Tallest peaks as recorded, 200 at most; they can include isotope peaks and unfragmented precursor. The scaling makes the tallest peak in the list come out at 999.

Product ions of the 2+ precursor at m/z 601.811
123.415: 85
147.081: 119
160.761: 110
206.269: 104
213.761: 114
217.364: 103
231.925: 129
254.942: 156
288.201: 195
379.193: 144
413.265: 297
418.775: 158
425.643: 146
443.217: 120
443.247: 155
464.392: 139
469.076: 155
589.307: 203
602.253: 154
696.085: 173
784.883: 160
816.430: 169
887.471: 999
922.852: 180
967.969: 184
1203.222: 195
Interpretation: DTVANIWDIR
Posterior probability: 90%
PTMs: none
Calculated monoisotopic mass: 1201.6091 Da
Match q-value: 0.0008
Precursor neutral mass: 1201.607 Da
Peak assignments:
y2	288.20
y4	589.31
y6	816.43
y7	887.47

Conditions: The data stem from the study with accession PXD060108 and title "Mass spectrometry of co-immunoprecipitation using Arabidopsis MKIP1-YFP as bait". This sample is of Arabidopsis thaliana origin. Sample conditions: strain: Col-0; extract: anti-YFP co-immunoprecipitate. The sample was digested using trypsin. MS instrument: Q Exactive. Multiply charged fragments may be listed at their singly charged m/z, since the data were charge-deconvoluted.